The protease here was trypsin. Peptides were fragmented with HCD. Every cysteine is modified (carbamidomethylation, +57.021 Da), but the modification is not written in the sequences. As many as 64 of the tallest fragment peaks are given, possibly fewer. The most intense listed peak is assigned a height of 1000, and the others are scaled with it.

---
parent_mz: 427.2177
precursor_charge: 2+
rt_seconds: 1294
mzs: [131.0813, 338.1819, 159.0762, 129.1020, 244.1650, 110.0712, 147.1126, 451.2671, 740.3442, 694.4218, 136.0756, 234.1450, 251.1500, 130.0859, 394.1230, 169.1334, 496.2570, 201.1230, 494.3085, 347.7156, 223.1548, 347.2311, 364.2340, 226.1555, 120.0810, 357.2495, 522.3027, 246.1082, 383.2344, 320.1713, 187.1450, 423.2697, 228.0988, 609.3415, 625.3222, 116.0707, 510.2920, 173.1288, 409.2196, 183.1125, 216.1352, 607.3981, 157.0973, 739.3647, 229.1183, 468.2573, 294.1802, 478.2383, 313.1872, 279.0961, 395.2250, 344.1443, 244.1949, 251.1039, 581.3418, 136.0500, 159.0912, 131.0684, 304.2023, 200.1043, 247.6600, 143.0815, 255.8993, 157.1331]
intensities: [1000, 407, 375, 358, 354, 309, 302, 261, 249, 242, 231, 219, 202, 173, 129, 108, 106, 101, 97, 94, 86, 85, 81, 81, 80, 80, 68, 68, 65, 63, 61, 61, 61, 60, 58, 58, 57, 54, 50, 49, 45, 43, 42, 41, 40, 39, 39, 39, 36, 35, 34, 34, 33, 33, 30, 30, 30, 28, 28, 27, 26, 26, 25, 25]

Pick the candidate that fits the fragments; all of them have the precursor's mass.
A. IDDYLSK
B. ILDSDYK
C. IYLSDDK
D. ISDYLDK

Choice A (IDDYLSK).

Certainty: 98%
Peaks accounted for: 129.1020 is y1-H2O, 147.1126 is y1, 740.3442 is y6, 136.0756 is imm. Y, 234.1450 is y2, 130.0859 is y1-NH3, 394.1230 is DDY internal, 201.1230 is a2, 347.2311 is y3, 625.3222 is y5, 510.2920 is y4, 216.1352 is y2-H2O, 229.1183 is b2, 344.1443 is b3
Probably mixed in: SASLHLPK (2+), giving 159.0762 is b2, 244.1650 is y2, 246.1082 is b3, 357.2495 is y3, 494.3085 is y4, 694.4218 is y6